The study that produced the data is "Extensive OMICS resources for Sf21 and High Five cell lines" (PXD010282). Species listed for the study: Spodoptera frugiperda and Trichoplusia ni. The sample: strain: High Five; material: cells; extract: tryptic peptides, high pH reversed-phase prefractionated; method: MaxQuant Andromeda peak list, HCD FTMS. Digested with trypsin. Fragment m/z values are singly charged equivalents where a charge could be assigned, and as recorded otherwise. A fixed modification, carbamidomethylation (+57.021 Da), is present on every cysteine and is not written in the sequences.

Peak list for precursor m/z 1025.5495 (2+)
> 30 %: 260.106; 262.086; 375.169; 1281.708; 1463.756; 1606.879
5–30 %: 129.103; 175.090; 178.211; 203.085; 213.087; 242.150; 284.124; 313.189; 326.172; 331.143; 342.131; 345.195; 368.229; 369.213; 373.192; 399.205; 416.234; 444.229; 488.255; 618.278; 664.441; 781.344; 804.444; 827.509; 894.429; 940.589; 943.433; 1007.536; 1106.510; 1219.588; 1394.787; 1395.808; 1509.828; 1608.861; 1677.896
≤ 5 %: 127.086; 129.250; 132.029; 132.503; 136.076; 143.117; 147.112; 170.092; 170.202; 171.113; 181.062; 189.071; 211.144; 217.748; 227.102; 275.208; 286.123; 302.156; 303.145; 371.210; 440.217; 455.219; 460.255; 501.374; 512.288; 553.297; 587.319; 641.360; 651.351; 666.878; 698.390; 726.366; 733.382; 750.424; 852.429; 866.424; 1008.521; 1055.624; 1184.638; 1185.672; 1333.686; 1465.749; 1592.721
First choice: AMGLAPDLPEDLYYLIKK
Confidence: 99%
Close rivals: none in contention
Formula: C96H152N20O27S
Precursor mass error: -0.6 ppm
Backbone bonds with an ion: 14 of 17
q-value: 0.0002
Protein: Small ribosomal subunit protein uS15 (RpS13, Q962R6)
Protein positions: 77-94
Species: Spodoptera frugiperda
Stretches of unproven order: A1-M2, P9-E10
Peak labels:
* 129.103 = y1-H2O
* 136.076 = immonium Y
* 143.117 = internal-GL-CO
* 147.112 = y1
* 171.113 = internal-GL
* 175.090 = a2
* 189.071 = internal-MG
* 203.085 = b2
* 211.144 = internal-LP
* 213.087 = internal-PD
* 227.102 = internal-PE
* 242.150 = internal-GLA
* 260.106 = b3
* 275.208 = y2
* 284.124 = internal-APD
* 302.156 = internal-MGL
* 326.172 = internal-PDL
* 342.131 = internal-PED
* 345.195 = a4
* 373.192 = b4
* 416.234 = a5
* 440.217 = internal-LYY
* 444.229 = b5
* 501.374 = y4
* 618.278 = internal-PEDLY
* 641.360 = y10++
* 664.441 = y5
* 781.344 = internal-PEDLYY
* 827.509 = y6
* 940.589 = y7
* 1055.624 = y8
* 1281.708 = y10
* 1394.787 = y11
* 1509.828 = y12
* 1606.879 = y13
* 1677.896 = y14